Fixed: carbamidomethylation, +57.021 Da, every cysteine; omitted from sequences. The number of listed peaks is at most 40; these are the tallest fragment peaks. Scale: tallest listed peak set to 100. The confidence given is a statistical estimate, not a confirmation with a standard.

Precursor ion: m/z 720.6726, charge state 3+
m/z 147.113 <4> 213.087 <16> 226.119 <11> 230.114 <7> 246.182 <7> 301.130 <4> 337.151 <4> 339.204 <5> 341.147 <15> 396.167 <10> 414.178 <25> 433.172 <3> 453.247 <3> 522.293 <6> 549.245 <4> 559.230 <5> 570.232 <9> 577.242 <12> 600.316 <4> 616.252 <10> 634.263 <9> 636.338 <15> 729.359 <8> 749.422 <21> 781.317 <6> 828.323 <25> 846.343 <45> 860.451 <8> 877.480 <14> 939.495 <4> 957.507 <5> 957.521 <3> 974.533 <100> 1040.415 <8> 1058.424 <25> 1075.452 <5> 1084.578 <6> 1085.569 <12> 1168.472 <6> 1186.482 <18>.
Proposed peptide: EFHYGPDPDQPQINFEVK
Confidence: very strong, 99%
Modifications: none | Molecular formula: C99H138N24O31 | Theoretical neutral mass: 2158.9960 Da | Precursor error: -0.0 ppm | Intensity explained: 88% | Source protein: Endoplasmic reticulum resident protein 44 isoform X2 (LOC113504396, A0A7E5WP10) | Position in protein: 462-479 | Organism: Trichoplusia ni | Observed mass: 2158.996 Da | Order not shown by the fragments: E1-H3, P6-D7, P8-D9, F15-E16
Assignments:
147.113	y1
213.087	int(PD)
226.119	int(QP)
246.182	y2
301.130	int(HY)
339.204	int(PQI)
341.147	int(PDQ)
396.167	b3-H2O
414.178	b3
433.172	int(YGPD)
453.247	int(PQIN)
522.293	y4
549.245	a4
559.230	b4-H2O
577.242	b4
600.316	int(PQINF)
616.252	b5-H2O
634.263	b5
636.338	y5
729.359	int(PQINFE)
749.422	y6
846.343	b7
860.451	y7-NH3
877.480	y7
957.507	y8-NH3
974.533	y8
1040.415	b9-H2O
1058.424	b9
1084.578	y9-H2O
1085.569	y9-NH3
1168.472	b10-H2O
1186.482	b10

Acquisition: Species in the dataset: Spodoptera frugiperda and Trichoplusia ni. The sample: strain: High Five; material: cells; extract: tryptic peptides, high pH reversed-phase prefractionated; method: MaxQuant Andromeda peak list, HCD FTMS. The proteins were cleaved with trypsin. The software merged each recognised isotope cluster into one peak at charge 1.